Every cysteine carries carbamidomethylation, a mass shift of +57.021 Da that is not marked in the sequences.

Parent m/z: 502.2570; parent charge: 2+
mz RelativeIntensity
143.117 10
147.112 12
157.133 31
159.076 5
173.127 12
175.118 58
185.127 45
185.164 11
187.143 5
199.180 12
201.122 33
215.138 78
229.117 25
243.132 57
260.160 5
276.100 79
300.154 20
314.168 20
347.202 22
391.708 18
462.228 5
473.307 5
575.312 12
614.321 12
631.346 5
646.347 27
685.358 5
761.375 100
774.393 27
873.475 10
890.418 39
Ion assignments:
y1+ 175.12
y3+ 347.20
y4+ 462.23
y5+ 575.31
y7+ 761.38
y8+ 890.42
b2+ 243.13
b3+ 300.15
a2+ 215.14
int. LD-CO 201.12
int. LD 229.12
Candidate: LEGELDTAR
Confidence in the match: almost certain
PTMs: none
Formula: C41H70N12O17
Precursor mass error: +1.3 ppm
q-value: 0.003
Taxon: Homo sapiens
Measured neutral mass: 1002.499 Da

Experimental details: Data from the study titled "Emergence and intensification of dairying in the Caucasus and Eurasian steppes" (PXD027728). The sample comes from Homo sapiens. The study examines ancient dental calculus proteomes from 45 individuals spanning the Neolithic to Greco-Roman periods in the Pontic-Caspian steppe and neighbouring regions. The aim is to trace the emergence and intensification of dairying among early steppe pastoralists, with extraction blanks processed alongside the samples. Sample conditions: material: dental calculus. The digesting enzyme was trypsin. Source instrument: Q Exactive.